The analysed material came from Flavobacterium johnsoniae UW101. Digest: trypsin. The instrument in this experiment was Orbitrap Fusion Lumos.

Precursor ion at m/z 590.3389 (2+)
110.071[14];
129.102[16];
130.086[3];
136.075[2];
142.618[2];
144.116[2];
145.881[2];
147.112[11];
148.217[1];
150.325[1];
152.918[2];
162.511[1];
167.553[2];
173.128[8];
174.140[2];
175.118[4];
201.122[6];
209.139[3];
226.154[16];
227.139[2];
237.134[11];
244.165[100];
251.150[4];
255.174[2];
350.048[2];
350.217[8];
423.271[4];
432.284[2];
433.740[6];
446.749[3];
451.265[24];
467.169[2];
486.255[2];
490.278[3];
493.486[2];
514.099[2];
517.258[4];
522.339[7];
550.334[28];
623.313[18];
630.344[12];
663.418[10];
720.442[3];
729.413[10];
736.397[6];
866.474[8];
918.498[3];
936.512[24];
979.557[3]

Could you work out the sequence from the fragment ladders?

Taking the precursor at m/z 590.3389 with its charge of 2+, we get a neutral mass of 1178.663 Da.

y series, read from the C-terminus, beginning at water plus a proton (19.018):
y1 147.112: +128.094 = K
y2 244.165: +97.053 = P
y? 517.258: +273.093 = possibly S + W
y? 630.344: +113.086 = L/I
y? 729.413: +99.069 = V
y? 866.474: +137.061 = H
y? 979.557: +113.083 = L/I
What remains between the final y ion and the whole peptide (MH+)? 200.11 = possibly L/I + S, or T + V

From the N-terminus, the b series, with one proton (1.007) as its origin:
b2 201.122: +200.115 = possibly L/I + S, or T + V
b4 451.265: +250.143 = possibly H + L/I
b5 550.334: +99.069 = V
b6 663.418: +113.084 = L/I
b7 720.442: +57.024 = G
b9 936.512: +216.070 = possibly D + T, or E + S
From the final b ion to the whole peptide (MH+ minus water): 225.15 = possibly K + P

Reading, N- to C-terminus: (200.115 Da)LHVLG(216.070 Da)PK (unresolved stretches are given as masses). I and L are not distinguished.

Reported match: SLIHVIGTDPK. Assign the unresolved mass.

The gap of 200.115 is SL, calculated 200.116.
The gap of 216.070 is TD, calculated 216.075.
Calculated mass 1178.666 Da; observed 1178.663 Da.

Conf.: 0.99
Assignments: 110.071 is H immonium, 129.102 is y1-H2O, 130.086 is y1-NH3, 147.112 is y1, 173.128 is a2, 201.122 is b2, 209.139 is HV-CO internal, 226.154 is y2-H2O, 227.139 is y2-NH3, 237.134 is HV internal, 244.165 is y2, 251.150 is IH internal, 350.217 is IHV internal, 423.271 is a4, 433.740 is y8 2+, 451.265 is b4, 490.278 is y9 2+, 517.258 is y5, 522.339 is a5, 550.334 is b5, 630.344 is y6, 663.418 is b6, 720.442 is b7, 729.413 is y7, 866.474 is y8, 918.498 is b9-H2O, 936.512 is b9, 979.557 is y9